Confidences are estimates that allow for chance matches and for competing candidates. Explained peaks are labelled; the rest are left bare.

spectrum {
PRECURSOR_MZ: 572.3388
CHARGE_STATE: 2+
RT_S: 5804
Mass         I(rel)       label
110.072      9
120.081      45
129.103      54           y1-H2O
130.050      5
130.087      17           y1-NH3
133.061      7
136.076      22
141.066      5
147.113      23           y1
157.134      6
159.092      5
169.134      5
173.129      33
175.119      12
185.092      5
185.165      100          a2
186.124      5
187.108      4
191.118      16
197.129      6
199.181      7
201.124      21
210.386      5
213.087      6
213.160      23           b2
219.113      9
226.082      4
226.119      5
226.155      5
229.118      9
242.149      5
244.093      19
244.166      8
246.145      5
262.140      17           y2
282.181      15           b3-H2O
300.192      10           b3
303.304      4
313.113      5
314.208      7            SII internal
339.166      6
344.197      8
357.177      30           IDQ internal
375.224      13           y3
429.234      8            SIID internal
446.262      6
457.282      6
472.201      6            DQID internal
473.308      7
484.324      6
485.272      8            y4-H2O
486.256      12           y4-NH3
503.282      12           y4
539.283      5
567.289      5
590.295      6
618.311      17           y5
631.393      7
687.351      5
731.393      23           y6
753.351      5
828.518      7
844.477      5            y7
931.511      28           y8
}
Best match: LVSIIDQIDK (very strong)
Modified residues: none; Elemental formula: C51H90N12O17; Calculated monoisotopic mass: 1142.6547 Da; Precursor error: +7.3 ppm; Matched intensity: 53%; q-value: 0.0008; Source protein: Radial spoke head protein 9 homolog (Rsph9, Q9D9V4); Residues: 140-149; Taxon: Mus musculus; Neutral mass: 1142.663 Da

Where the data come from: Derived from Mus musculus. The sample: strain: C57BL/6J; material: isolated lung alveolar type 2 cells; genotype: Sftpc I73T knock-in with Emc3 deletion in AT2 cells (I73T/CreERT;Emc3 flox/flox). The sample was digested using trypsin. MS instrument: Q Exactive HF | fragmentation: HCD.